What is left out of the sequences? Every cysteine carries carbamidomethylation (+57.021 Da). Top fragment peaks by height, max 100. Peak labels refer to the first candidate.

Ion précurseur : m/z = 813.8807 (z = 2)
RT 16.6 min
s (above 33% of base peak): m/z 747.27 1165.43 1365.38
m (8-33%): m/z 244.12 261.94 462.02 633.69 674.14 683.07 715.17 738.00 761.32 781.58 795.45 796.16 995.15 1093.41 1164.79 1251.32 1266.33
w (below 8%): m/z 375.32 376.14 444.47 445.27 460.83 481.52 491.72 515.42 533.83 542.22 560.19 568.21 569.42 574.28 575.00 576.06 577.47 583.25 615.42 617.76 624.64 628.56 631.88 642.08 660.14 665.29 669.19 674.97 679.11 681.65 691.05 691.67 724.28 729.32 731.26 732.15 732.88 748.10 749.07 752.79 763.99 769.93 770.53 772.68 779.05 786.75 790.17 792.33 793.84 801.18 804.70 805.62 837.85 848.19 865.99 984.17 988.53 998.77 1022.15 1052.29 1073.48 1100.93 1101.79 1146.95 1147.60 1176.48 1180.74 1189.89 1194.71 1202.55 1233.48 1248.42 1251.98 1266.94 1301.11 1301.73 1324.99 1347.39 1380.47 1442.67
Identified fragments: y2 261.94, b3 376.14, y4 462.02, y5 575.00, y5 13C 576.06, b12 2+ 633.69, b13-H2O 2+ 674.14, b13 2+ 683.07, b14 2+ 747.27, b7 761.32, y7 779.05, p-H2O 2+ 804.70, b9 995.15, b10 1052.29, y10 1093.41, b11 1165.43, y11-H2O 1176.48, y12 1251.32, b12 1266.33, b13-H2O 1347.39, b13 1365.38, y13 1380.47
What it could be:
1. M[Oxidation]VEGTARSM[Oxidation]GITVQD, 99%
Mods: oxidation on M1 and oxidation on M9; Formula: C64H111N19O26S2; Calculated monoisotopic mass: 1625.7389 Da; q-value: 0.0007

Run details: Material from Trichococcus patagoniensis was analysed. Conditions of this sample: strain: DSM 18806T; material: cells; treatment: growth at 0 °C; extract: French press lysate, in-gel tryptic digest; fraction: gel slice d. The proteins had been digested by trypsin. Fragment spectra were generated by CID and measured on LTQ Orbitrap. MS2 resolution: low (0.5 m/z tolerance).